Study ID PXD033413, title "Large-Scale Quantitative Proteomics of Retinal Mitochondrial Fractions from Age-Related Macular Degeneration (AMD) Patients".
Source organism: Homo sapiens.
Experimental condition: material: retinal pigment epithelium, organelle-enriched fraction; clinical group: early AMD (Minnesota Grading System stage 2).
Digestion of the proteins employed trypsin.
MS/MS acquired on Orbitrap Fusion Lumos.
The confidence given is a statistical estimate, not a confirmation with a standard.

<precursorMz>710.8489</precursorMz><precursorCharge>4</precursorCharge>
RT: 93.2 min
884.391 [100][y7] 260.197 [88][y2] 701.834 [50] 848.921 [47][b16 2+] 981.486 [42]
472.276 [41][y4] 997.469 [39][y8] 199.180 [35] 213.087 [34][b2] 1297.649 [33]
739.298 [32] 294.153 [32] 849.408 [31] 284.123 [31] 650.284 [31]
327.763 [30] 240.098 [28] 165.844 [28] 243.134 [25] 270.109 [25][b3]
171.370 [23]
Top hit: PDGTLNIIHGQHEAVNFIC(cam)DHPDIK - 0.90
Modifications: carbamidomethylation on C19 | Formula: C124H190N36O39S | Calculated mass: 2839.3712 Da | Share of listed intensity explained: 45% | Bonds covered: 7 of 24 | Organism: Homo sapiens | Precursor neutral mass: 2839.366 Da | Specificity: one end was not made by the enzyme | Stretches of unproven order: P1-D2, T4-N16, C19-H21, P22-D23, I24-K25